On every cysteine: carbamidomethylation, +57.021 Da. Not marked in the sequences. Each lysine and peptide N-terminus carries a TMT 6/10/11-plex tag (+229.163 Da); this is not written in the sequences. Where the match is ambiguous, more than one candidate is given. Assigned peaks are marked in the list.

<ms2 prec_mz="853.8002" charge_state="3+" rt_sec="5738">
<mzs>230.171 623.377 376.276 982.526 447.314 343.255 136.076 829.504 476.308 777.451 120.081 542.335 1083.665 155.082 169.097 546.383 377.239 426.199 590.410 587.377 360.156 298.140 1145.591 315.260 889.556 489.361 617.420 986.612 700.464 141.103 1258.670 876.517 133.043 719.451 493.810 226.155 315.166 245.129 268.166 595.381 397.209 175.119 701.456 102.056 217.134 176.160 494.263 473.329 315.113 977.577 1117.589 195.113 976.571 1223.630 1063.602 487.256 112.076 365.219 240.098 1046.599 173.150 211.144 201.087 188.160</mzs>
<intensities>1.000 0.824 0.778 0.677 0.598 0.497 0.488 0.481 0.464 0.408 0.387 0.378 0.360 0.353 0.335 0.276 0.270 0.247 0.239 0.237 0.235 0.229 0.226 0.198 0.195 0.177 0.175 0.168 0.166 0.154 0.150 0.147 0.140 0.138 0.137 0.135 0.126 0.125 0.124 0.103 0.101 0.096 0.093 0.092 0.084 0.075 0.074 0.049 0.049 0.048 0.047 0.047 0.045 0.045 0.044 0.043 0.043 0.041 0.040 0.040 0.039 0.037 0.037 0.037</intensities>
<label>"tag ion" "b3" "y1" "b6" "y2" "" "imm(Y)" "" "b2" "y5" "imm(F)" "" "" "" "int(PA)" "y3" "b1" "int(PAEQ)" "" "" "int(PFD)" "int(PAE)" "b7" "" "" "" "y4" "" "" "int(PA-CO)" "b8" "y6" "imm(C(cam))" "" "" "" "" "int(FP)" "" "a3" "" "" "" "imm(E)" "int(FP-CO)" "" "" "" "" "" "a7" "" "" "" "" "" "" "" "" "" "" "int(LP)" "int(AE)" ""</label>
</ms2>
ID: FVFPFDYLPAEQVCAVAK, probability 99%
Modifications: only the fixed ones
Precursor mass error: +5.4 ppm
Intensity explained: 63%
Cleavages seen: 12 of 17
Source protein: Dysferlin (Dysf, Q9ESD7)
Protein positions: 1881-1898
Neutral mass: 2558.379 Da
Looks chimeric with: IPFLEFSCPGVPPGLETLK, 3+, precursor 853.82. Ions: y2 489.361, b3 587.377, y3 590.410, b4 700.464, y4 719.451, b5 829.504, y6 889.556, b6 976.571, y7 986.612, b7 1063.602, y8 1083.665, b8 1223.630

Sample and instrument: This sample is of Mus musculus origin. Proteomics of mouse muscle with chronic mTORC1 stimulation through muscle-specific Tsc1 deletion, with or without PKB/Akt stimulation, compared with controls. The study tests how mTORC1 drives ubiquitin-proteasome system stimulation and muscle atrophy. Conditions of this sample: material: skeletal muscle. Protein cleavage by trypsin. Spectrometer: Q Exactive HF.